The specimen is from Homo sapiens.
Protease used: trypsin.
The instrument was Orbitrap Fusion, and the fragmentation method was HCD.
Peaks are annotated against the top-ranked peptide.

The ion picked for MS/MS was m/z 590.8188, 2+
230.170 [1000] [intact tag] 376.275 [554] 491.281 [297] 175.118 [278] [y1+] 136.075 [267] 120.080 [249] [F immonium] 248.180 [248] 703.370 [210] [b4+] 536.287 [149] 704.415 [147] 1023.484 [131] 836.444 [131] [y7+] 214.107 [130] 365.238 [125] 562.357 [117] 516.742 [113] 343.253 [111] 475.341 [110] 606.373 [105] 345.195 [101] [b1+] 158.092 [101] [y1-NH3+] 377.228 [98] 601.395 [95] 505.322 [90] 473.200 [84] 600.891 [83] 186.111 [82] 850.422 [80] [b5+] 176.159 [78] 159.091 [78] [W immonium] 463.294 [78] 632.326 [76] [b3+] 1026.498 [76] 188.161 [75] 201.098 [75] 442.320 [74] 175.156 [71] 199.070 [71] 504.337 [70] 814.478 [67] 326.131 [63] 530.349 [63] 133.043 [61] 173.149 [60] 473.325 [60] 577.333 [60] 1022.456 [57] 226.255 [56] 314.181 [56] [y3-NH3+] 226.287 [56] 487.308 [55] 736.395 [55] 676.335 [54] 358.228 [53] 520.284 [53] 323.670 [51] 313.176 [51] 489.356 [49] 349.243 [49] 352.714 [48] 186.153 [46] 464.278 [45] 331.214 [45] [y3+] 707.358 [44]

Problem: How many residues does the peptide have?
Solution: Length: 8 residues.

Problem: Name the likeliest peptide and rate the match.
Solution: (+229.16)-DTWAFVGR
Confidence: 0.95
Next best: none in contention

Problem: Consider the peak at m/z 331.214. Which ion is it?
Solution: m/z 331.214, ion y3+, the last 3 residues (VGR), charge 1+.

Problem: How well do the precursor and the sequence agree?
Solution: -0.8 ppm, based on a calculated m/z of 590.8193.

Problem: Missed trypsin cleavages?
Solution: There are none.

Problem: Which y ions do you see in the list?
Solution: y1, y3 and y7.